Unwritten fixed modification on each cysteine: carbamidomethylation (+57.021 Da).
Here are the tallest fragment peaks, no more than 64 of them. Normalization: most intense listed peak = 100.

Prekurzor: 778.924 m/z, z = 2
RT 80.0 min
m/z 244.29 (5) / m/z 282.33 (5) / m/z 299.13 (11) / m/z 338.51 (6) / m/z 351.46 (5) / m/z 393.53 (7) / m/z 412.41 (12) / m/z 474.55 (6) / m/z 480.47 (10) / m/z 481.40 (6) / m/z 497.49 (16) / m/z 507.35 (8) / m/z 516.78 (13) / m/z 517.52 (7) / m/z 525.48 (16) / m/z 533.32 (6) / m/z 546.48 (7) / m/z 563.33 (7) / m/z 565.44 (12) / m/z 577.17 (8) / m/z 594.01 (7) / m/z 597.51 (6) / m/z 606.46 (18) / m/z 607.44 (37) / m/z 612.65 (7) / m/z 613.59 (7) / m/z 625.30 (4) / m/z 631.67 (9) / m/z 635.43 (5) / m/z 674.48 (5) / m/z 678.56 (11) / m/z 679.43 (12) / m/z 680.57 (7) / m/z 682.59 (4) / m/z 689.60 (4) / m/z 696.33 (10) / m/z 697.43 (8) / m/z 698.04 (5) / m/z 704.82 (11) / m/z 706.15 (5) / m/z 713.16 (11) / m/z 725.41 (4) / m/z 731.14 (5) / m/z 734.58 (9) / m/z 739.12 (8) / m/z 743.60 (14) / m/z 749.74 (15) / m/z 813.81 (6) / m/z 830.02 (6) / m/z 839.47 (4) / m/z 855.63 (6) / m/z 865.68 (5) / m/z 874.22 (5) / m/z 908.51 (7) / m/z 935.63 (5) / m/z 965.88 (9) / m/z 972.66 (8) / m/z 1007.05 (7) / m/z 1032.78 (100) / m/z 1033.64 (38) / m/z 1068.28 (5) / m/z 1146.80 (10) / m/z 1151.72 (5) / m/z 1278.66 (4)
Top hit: LGIQLPADAGS(+27.99)IFAR (35%)
Measured neutral mass: 1555.833 Da
Peak identities:
| m/z | ion |
|---|---|
| 393.53 | y3 |
| 412.41 | b4 |
| 497.49 | a5 |
| 525.48 | b5 |
| 678.56 | y6 |
| 749.74 | y7 |
| 935.63 | y9 |
| 1032.78 | y10 |
| 1033.64 | y10 isotope |
| 1146.80 | b12-H2O |

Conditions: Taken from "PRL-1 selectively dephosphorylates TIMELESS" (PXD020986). The sample derives from Drosophila melanogaster. Conditions of this sample: strain: S2; material: cells, immunoprecipitated gel band. Proteins were subjected to digestion with trypsin. Acquired on LTQ Orbitrap Elite with CID. Fragments were measured at unit resolution, so match them within 0.5 m/z.